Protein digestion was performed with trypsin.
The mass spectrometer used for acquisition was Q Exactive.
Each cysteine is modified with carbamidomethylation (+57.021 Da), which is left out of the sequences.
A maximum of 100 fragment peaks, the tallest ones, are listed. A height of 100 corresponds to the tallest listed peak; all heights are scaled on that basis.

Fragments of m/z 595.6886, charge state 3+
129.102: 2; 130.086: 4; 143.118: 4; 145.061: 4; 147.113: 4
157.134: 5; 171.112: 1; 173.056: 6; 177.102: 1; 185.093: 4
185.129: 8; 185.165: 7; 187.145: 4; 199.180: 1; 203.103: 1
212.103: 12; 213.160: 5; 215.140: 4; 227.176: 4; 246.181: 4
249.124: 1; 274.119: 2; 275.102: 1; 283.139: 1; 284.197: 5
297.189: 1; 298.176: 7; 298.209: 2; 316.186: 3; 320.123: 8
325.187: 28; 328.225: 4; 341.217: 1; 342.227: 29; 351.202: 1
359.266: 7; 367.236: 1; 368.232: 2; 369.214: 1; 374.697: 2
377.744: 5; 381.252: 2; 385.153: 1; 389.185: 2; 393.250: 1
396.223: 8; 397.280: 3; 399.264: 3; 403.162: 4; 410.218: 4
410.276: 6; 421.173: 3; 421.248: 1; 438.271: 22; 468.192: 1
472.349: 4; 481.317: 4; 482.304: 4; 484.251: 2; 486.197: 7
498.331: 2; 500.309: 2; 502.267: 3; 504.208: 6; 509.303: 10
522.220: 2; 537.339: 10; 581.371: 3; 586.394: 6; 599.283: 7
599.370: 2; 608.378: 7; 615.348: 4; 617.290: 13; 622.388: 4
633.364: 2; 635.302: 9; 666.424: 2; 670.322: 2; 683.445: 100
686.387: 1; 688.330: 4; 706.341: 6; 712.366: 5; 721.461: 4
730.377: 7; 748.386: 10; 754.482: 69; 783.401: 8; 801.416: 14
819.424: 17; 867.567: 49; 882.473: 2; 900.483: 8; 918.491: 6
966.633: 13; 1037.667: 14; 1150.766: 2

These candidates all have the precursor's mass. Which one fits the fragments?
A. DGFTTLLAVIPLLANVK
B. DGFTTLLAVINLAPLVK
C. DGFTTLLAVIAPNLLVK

Choice C (DGFTTLLAVIAPNLLVK). Ion types: b and y; matched: 16 for A, 17 for B and 21 for C.

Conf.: 99%
Matched peaks: [(683.445, "y6"), (754.482, "y7"), (867.567, "y8"), (342.227, "y6²⁺"), (325.187, "int PNL"), (438.271, "int PNLL"), (819.424, "b8"), (801.416, "b8-H2O"), (1037.667, "y10"), (966.633, "y9"), (617.290, "b6-H2O"), (212.103, "int PN"), (748.386, "b7"), (537.339, "int PNLLV"), (635.302, "b6"), (320.123, "b3"), (185.129, "int LA"), (396.223, "int IAPN"), (900.483, "b9-H2O"), (359.266, "y3"), (730.377, "b7-H2O"), (185.165, "int VI-CO"), (298.176, "int TTL-H2O"), (504.208, "b5-H2O"), (918.491, "b9"), (173.056, "b2"), (586.394, "y5"), (157.134, "int LA-CO"), (213.160, "int VI"), (377.744, "y7²⁺"), (284.197, "int LAV"), (145.061, "a2"), (472.349, "y4"), (403.162, "b4-H2O"), (246.181, "y2"), (185.093, "int TT-H2O"), (130.086, "y1-NH3"), (147.113, "y1"), (227.176, "int LL"), (215.140, "int TL"), (143.118, "int AV-CO"), (328.225, "int TLL"), (187.145, "int TL-CO"), (421.173, "b4"), (316.186, "int TTL"), (397.280, "int LLAV"), (129.102, "y1-H2O"), (1150.766, "y11"), (666.424, "y6-NH3"), (381.252, "int VIAP"), (522.220, "b5"), (171.112, "int AV"), (283.139, "int APN"), (249.124, "int FT"), (341.217, "int NLL"), (203.103, "int TT"), (199.180, "int LL-CO")]